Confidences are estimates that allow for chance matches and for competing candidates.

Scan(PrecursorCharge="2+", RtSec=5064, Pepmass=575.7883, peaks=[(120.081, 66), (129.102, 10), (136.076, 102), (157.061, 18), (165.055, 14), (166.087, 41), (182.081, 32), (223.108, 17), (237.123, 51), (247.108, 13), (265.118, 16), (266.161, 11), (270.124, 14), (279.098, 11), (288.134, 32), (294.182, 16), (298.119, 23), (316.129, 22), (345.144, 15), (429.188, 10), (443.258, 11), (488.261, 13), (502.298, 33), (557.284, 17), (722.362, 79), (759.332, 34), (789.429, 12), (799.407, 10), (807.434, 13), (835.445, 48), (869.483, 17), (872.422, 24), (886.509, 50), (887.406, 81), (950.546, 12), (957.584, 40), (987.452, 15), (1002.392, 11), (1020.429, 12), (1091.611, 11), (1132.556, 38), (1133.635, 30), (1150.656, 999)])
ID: EWISFGHKF, probability 0.50; or EWLSFGHKF, probability 0.50
Explained peaks for the leading candidate: y1 166.09, y2 294.18, y4 488.26, y6 722.36, y7 835.45, b2 316.13, b2-H2O 298.12, a2 288.13, imm. F 120.08

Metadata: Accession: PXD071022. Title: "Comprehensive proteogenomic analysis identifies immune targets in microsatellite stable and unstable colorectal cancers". The sample derives from Homo sapiens. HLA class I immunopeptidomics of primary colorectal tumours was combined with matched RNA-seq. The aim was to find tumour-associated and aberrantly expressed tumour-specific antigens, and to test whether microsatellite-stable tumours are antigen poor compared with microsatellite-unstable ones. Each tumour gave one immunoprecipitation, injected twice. Conditions of this sample: material: primary tumor tissue (large intestine); clinical group: colorectal adenocarcinoma; extract: HLA class I peptides (W6/32 immunoprecipitation). There was no protease digestion in this experiment. The instrument was Orbitrap Ascend.